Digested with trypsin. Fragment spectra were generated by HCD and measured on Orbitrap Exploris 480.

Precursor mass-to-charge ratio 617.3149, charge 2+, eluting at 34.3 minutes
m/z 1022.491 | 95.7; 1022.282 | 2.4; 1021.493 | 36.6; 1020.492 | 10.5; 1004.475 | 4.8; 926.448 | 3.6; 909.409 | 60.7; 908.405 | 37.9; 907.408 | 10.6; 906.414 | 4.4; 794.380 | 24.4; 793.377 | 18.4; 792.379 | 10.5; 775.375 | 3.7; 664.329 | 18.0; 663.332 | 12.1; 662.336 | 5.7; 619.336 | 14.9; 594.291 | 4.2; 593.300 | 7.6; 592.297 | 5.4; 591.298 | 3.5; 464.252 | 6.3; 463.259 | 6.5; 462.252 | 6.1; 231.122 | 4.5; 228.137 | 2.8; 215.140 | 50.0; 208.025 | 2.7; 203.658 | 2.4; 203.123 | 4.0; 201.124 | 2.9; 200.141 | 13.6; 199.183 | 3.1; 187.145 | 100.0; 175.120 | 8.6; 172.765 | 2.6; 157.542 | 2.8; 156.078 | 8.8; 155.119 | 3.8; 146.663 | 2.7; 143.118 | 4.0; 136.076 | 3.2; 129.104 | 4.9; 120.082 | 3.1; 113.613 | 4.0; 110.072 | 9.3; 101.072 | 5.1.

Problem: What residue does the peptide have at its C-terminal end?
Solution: Arginine (R).

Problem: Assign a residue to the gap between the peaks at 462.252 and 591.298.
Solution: The step is 129.046; glutamate (E) has residue mass 129.043 and matches it.

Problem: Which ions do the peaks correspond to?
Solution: y1 +R at 175.120, y4 +GVM at 462.252, y5 +E at 591.298, y6 +A at 662.336, y8 +DE at 906.414, b2 +TL at 215.140, a2 at 187.145

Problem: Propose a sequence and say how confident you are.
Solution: TLLDEAEGVMR
Confidence: high, 99%

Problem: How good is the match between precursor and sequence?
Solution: The error is +6.6 ppm relative to the theoretical m/z of 617.3108.

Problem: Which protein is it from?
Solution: ATP synthase subunit delta (atpH, A0A4V0YR96, Solidesulfovibrio carbinolicus), residues 102 to 112.

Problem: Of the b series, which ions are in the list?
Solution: b2.

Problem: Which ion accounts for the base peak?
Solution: The identity of the m/z 187.145 peak is a2: the first 2 residues (TL), charge 1+, minus CO.